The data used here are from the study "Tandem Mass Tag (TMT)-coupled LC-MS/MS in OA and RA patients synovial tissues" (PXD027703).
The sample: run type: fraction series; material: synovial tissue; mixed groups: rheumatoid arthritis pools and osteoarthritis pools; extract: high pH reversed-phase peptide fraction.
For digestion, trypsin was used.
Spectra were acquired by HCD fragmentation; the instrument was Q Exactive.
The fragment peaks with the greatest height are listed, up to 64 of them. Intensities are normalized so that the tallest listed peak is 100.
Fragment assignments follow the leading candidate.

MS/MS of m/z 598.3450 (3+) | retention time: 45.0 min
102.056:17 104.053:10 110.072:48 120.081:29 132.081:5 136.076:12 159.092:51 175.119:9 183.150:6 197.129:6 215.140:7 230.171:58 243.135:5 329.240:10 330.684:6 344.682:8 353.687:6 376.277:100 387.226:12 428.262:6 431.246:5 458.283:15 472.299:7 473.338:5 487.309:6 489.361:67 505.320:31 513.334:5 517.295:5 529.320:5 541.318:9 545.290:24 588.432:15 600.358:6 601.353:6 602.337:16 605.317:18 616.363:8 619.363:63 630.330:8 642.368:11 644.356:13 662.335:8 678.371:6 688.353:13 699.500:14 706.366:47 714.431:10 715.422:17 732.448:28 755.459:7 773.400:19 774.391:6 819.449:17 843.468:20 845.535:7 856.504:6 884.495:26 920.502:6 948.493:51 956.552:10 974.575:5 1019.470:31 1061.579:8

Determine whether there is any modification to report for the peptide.
Yes, record a TMT 6/10/11-plex tag on the N-terminus, oxidation on M3 and a TMT 6/10/11-plex tag on K11.

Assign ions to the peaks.
y1 at 376.277 | y2 at 505.320 | y3 at 619.363 | y4 at 732.448 | y5 at 845.535 | y6 at 974.575 | b1 at 329.240 | b2 at 458.283 | b3 at 605.317 | b4 at 706.366 | b5 at 819.449 | b6 at 948.493 | b7 at 1061.579 | y2-H2O at 487.309 | y3-H2O at 601.353 | y3-NH3 at 602.337 | y4-H2O at 714.431 | y4-NH3 at 715.422 | b3-CH4SO at 541.318 | b4-CH4SO at 642.368 | b4-H2O at 688.353 | b6-CH4SO at 884.495 | a4 at 678.371 | a6 at 920.502 | TL-H2O internal at 197.129 | TL internal at 215.140 | LE internal at 243.135 | imm. E at 102.056 | imm. M at 104.053 | whole tag at 230.171

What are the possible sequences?
1. [+229.1629]-VEM[+15.9949]TLEILNEK[+229.1629] [0.99]

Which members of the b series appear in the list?
b1, b2, b3, b4, b5, b6 and b7.

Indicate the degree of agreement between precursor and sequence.
The calculated m/z equals 598.3425; accordingly, the error equals +4.1 ppm.

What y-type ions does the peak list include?
y1, y2, y3, y4, y5 and y6.

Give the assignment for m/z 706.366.
m/z 706.366 is b4: the first 4 residues (VEMT), charge 1+.